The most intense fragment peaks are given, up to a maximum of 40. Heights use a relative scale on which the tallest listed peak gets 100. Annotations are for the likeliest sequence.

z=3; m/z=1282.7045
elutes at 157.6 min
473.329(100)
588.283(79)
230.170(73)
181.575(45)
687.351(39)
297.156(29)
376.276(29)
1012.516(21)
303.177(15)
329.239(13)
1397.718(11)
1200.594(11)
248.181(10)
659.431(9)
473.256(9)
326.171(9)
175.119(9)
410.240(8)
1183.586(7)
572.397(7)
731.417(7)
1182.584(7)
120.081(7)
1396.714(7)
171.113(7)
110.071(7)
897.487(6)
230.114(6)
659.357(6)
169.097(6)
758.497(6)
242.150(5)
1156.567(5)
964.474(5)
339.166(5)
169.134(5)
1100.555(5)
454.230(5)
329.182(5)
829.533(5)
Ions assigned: y1 +K(+229.16) = 376.276, y2 +P = 473.329, y3 +V = 572.397, y4 +S = 659.431, y5 +V = 758.497, y6 +A = 829.533, b3 +(+229.16)-GGE = 473.256, b4 +D = 588.283, b5 +V = 687.351, b7 +PL = 897.487, b8 +D = 1012.516, b10 +ST = 1200.594, b12 +PV = 1396.714, b10-H2O = 1182.584, a5 = 659.357, PA internal = 169.097, VA internal = 171.113, TQ internal = 230.114, QL internal = 242.150, PAQ internal = 297.156, PLD internal = 326.171, QLS internal = 329.182, PAQL internal = 410.240, tag ion = 230.170, b10-H2O M+1 = 1183.586
Potential peptides:
1. (+229.16)-GGEDVPLDSTPVPAQLSQNLEVAAATQVAVSVPK(+229.16) - 0.90
PTMs: a TMT 6/10/11-plex tag on the N-terminus and a TMT 6/10/11-plex tag on K34
Elemental formula: C163[13C]8H283N41[15N]2O56
Precursor error: +2.3 ppm
Share of listed intensity explained: 76%
Bond coverage: 13 of 33
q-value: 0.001
Source protein: Eukaryotic translation initiation factor 4 gamma 1 (Eif4g1, Q6NZJ6)
Location: 484-517
Neutral mass: 3845.092 Da
Order taken from the database: G1-E3, P6-L7, S9-T10, P11-V12, P13-V28

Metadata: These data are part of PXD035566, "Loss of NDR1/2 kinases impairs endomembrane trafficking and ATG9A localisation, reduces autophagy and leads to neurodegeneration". The origin of the sample is Mus musculus. Sample details: strain: C57BL/6J background; material: hippocampus; time: postnatal day 20; extract: total proteome (phospho-enrichment flow-through), high-pH reversed-phase fraction; tmt mix: 5 control and 5 Ndr1/2 double knockout hippocampi; fraction: high-pH fraction 4. The protease here was trypsin. The peptide ions were fragmented by HCD; the mass spectrometer was Orbitrap Eclipse.